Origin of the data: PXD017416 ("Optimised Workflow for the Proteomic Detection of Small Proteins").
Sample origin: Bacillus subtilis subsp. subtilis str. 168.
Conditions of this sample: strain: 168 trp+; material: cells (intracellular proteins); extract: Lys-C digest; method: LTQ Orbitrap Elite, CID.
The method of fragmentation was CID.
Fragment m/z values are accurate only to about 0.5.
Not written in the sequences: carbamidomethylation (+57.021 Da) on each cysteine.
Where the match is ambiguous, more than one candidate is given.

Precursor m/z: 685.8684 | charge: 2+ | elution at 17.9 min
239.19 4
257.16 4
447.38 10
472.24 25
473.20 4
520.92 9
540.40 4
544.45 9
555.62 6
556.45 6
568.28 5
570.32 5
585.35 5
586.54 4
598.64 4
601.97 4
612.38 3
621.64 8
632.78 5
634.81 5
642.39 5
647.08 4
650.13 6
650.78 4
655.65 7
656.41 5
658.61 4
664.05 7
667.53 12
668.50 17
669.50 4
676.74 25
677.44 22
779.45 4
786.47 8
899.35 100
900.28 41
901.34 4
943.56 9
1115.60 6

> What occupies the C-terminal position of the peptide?
R = arginine.

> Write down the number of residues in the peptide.
12 residues long.

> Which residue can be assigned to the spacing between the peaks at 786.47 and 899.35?
The interval measures 112.88 and matches leucine or isoleucine (L/I), residue mass 113.08.

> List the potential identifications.
1. VRTDLGHNFVGR 99%

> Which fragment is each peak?
m/z 239.19: b2-17
m/z 447.38: b8(2+)
m/z 472.24: b4
m/z 473.20: b4 13C
m/z 520.92: b9(2+)
m/z 568.28: b5-17
m/z 585.35: b5
m/z 642.39: b6
m/z 676.74: precursor-18(2+)
m/z 779.45: b7
m/z 786.47: y7
m/z 899.35: y8
m/z 900.28: y8 13C
m/z 1115.60: y10

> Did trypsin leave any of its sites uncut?
Number missed: 1, directly after R2.

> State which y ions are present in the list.
y7, y8 and y10.